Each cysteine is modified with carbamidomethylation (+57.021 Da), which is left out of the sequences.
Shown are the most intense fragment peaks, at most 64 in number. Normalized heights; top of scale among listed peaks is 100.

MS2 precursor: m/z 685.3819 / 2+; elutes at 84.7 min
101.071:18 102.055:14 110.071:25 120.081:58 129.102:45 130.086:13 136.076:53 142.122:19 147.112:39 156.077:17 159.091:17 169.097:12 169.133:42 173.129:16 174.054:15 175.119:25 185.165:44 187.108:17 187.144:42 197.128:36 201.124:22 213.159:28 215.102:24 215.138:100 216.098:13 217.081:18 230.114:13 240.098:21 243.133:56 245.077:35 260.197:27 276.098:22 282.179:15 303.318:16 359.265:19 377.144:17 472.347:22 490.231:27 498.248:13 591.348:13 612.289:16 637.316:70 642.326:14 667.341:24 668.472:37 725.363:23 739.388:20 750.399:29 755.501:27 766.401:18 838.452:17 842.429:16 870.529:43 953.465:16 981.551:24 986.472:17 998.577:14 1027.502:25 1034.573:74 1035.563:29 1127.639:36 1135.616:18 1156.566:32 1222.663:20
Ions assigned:
y1 147.112
y2 260.197
y3 359.265
y4 472.347
y6 668.472
y7 755.501
y8 870.529
y9 998.577
y10 1127.639
b2 243.133
y1-H2O 129.102
y1-NH3 130.086
y9-NH3 981.551
a2 215.138
imm. Q 101.071
imm. E 102.055
Putative IDs:
1) LEEQDSPVLVLK - secure
Modifications: none; Elemental formula: C61H104N14O21; Bond coverage: 9 of 11; Order not shown by the fragments: L1-E2, P7-V8

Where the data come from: Proteolytic enzyme: trypsin. Fragmentation used: HCD.